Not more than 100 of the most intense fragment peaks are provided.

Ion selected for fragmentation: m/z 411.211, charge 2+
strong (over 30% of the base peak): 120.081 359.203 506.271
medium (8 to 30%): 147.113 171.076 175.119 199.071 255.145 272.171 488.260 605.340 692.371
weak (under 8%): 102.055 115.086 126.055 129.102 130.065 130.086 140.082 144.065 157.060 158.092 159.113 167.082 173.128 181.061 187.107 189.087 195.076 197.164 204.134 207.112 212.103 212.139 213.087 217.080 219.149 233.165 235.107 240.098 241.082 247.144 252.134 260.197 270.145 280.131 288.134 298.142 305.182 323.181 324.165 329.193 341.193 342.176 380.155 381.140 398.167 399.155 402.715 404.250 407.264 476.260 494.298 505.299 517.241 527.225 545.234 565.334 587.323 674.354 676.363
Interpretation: ESVFSPR
Assignment confidence: 99%
Next best: n/a
PTMs: none
Chemical formula: C36H56N10O12
Monoisotopic mass: 820.4079 Da
Share of listed intensity explained: 73%
Backbone bonds with an ion: 6 of 6
Precursor neutral mass: 820.407 Da
Matched peaks: 175.119 = y1+, 272.171 = y2+, 359.203 = y3+, 506.271 = y4+, 605.340 = y5+, 692.371 = y6+, 217.080 = b2+, 158.092 = y1-NH3+, 255.145 = y2-NH3+, 341.193 = y3-H2O+, 342.176 = y3-NH3+, 488.260 = y4-H2O+, 674.354 = y6-H2O+, 199.071 = b2-H2O+, 298.142 = b3-H2O+, 102.055 = a1+, 189.087 = a2+, 159.113 = internal SV-CO, 187.107 = internal SV, 207.112 = internal FS-CO, 219.149 = internal VF-CO, 235.107 = internal FS, 247.144 = internal VF, 120.081 = immonium F

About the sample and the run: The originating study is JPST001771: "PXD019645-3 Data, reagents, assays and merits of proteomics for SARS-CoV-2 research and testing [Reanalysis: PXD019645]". The sample: material: cells. Digestion enzyme: trypsin. Source instrument: Orbitrap Fusion Lumos.